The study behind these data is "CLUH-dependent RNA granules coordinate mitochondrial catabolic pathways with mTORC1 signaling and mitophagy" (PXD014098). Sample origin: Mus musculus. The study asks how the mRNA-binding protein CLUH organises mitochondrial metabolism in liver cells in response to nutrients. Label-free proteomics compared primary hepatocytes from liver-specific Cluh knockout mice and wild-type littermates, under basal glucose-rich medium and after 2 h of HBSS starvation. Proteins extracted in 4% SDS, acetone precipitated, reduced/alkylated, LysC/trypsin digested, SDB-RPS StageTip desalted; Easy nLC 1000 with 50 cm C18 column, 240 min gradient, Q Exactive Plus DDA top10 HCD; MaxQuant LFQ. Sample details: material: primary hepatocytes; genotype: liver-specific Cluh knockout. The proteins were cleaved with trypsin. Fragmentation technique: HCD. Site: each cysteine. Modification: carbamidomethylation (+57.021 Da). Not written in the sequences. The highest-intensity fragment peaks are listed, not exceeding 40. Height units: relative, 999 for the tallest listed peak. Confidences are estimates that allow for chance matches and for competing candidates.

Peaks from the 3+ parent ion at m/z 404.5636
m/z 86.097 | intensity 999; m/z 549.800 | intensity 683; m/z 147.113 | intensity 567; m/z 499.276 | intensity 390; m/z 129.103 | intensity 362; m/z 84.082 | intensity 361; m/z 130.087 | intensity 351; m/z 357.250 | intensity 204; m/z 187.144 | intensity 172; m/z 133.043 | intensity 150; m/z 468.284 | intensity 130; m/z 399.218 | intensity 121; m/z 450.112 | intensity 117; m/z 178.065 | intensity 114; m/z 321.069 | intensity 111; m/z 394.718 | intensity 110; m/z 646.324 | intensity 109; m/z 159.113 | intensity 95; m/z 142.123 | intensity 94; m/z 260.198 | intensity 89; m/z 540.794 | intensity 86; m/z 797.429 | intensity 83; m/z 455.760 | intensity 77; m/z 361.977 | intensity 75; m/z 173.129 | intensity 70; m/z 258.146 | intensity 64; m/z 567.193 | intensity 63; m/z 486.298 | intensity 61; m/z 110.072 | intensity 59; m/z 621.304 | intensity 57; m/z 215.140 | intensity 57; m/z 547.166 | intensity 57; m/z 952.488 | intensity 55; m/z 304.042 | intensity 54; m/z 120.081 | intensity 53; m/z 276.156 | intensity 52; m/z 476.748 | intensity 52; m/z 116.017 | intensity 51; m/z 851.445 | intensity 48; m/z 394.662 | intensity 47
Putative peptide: ITSLHREVEK [0.99]
Modifications: none
Elemental formula: C52H90N16O17
Calculated monoisotopic mass: 1210.6670 Da
Mass error: +1.6 ppm
Explained intensity: 68%
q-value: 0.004
Protein match: Nuclear pore glycoprotein p62 (Nup62, Q63850)
Position in protein: 376-385
Neutral mass: 1210.669 Da
What each peak is:
- 86.097: immonium L/I
- 549.800: y9 2+
- 147.113: y1
- 499.276: y8 2+
- 129.103: y1-H2O
- 84.082: immonium K-NH3
- 130.087: y1-NH3
- 187.144: a2
- 399.218: y6 2+
- 540.794: y9-H2O 2+
- 797.429: y6
- 455.760: y7 2+
- 258.146: y2-H2O
- 110.072: immonium H
- 215.140: b2
- 276.156: y2